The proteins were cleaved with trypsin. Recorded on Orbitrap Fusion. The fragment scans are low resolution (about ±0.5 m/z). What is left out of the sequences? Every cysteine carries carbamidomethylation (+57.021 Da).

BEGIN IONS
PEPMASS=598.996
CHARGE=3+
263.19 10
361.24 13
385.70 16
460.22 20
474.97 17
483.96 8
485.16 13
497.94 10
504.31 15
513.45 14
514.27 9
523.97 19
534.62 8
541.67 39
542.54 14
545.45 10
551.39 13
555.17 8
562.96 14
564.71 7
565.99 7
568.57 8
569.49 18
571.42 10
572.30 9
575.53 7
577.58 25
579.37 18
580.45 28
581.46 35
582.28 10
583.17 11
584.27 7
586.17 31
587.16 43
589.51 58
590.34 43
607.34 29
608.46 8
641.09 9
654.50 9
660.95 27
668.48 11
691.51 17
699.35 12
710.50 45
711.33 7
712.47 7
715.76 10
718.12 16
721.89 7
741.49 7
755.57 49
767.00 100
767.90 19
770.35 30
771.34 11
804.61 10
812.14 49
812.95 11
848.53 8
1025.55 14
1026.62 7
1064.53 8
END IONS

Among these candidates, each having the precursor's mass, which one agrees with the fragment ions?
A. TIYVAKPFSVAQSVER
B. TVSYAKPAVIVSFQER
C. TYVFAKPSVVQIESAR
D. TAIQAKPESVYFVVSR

D

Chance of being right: 99%
Explained peaks: 361.24: y3 +VSR; 460.22: y4 +V; 607.34: y5 +F; 770.35: y6 +Y; 385.70: y6++; 691.51: y12++; 755.57: y13++ +Q; 812.14: y14++ +I; 541.67: y14+++; 485.16: b5; 710.50: b7 +KP; 1025.55: b10 +ESV; 513.45: b10++; 668.48: b12++ +YF; 718.12: b13++ +V; 504.31: b10-H2O++ or y13+++; 608.46: y5 iso1; 711.33: b7 iso1; 771.34: y6 iso1; 1026.62: b10 iso1